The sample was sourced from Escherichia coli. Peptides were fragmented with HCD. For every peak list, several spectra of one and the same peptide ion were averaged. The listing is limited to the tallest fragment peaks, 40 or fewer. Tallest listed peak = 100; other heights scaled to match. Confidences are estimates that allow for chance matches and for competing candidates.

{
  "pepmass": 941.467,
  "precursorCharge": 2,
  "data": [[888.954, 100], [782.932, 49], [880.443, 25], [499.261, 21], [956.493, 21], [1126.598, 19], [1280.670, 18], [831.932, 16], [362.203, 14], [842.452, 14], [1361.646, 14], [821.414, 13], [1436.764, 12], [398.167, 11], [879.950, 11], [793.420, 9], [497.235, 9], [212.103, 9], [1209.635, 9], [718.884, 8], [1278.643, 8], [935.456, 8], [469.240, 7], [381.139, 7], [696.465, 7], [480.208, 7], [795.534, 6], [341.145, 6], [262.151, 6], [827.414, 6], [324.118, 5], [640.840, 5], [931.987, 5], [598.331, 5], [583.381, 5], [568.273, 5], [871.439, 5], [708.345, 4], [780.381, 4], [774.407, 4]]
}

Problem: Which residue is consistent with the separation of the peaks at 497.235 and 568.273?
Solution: The match is alanine (A): gap 71.038, residue mass 71.037.

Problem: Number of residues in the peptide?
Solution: Number of residues: 18.

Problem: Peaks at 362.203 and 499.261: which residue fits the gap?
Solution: The peaks are 137.058 apart, matching histidine (H) with residue mass 137.059.

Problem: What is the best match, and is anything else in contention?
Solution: NPEGVAM(+57.02)GINPFVHGSAK (confidence 99%)

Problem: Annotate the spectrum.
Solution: b2 212.10, b3-NH3 324.12, b3 341.15, y4 362.20, b4-NH3 381.14, b4 398.17, a5 469.24, b5-NH3 480.21, b5 497.24, y5 499.26, b6 568.27, y6 598.33, b15-H2O²⁺ 780.38, y8 842.45, y9 956.49, y11 1126.60

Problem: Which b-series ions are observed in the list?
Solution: b2, b3, b4, b5 and b6.

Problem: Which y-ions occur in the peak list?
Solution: y4, y5, y6, y8, y9 and y11.

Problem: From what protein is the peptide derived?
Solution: Sulfate adenylyltransferase subunit 2 (cysD, P21156), residues 92 to 109.

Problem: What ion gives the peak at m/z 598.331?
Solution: m/z 598.331 is identified as y6, representing the last 6 residues (VHGSAK), charge 1+.